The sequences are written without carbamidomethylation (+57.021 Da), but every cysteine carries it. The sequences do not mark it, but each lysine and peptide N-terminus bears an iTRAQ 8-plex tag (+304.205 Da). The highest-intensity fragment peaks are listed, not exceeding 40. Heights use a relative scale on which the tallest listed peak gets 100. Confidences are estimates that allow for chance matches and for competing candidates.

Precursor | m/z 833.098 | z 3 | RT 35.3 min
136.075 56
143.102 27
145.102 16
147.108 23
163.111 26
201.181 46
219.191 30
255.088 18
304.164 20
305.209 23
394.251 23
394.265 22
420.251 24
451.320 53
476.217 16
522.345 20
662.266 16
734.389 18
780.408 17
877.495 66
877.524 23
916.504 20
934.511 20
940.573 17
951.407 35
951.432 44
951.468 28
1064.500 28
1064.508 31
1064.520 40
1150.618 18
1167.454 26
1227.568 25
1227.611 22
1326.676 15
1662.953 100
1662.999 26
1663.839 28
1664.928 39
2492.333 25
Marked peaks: y5 = 877.495, immonium Y = 136.075, y1 = 451.320, b6 = 951.432, b7 = 1064.520, b8 = 1227.568
Suggested sequence: DNSSDQIYVFFPEEAK (fairly confident, 90%)
Molecular formula: C99[13C]14H169N25[15N]2O36
Theoretical neutral mass: 2496.2634 Da
Observed mass: 2496.272 Da

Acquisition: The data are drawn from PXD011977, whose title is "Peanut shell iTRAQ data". The biological source of the sample is Arachis hypogaea. The sample: run type: fraction series; material: shell; extract: high-pH reversed-phase peptide fraction; itraq channels: mixed treatment conditions. Digestion protease: trypsin. The mass spectrometer used for acquisition was TripleTOF 5600.